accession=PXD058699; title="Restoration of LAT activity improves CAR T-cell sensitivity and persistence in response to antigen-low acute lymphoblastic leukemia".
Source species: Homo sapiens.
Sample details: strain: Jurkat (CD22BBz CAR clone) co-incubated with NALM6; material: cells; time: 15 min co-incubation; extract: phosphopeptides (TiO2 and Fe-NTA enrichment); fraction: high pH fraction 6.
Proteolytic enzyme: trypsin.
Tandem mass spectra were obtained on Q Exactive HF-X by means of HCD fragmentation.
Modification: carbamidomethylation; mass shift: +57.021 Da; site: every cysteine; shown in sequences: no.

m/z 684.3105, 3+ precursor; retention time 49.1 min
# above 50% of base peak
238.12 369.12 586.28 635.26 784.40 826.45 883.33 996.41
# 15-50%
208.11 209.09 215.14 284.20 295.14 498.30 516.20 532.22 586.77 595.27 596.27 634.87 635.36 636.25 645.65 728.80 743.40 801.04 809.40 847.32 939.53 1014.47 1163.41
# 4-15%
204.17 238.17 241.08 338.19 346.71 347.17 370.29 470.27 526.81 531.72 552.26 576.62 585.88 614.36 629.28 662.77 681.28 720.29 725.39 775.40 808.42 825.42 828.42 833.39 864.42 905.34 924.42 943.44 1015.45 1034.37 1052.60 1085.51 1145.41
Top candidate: QPCPSESDIIT[+79.9663]EEDK[+4.0251]SK[+4.0251], probability 99%
Molecular formula: C80H124[2H]8N21O37PS
Precursor error: +2.1 ppm
Intensity explained: 40%
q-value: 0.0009
Protein: PC4 and SFRS1-interacting protein (PSIP1, O75475)
Taxon: Homo sapiens
Order not shown by the fragments: Q1-C3, P4-I10, E13-D14, S16-K17
Labelled peaks: 238.17 -> y2, 370.29 -> y3, 614.36 -> y5, 743.40 -> y6, 924.42 -> y7, 833.39 -> y14(2+), 725.39 -> y6-H2O, 826.45 -> y7-H3PO4, 939.53 -> y8-H3PO4, 470.27 -> y8-H3PO4(2+), 1052.60 -> y9-H3PO4, 526.81 -> y9-H3PO4(2+), 784.40 -> y14-H3PO4(2+), 864.42 -> y15-H3PO4(2+), 208.11 -> b2-H2O, 209.09 -> b2-NH3, 369.12 -> b3-NH3, 883.33 -> b8-H2O, 996.41 -> b9-H2O, 516.20 -> internal-PSESD, 629.28 -> internal-PSESDI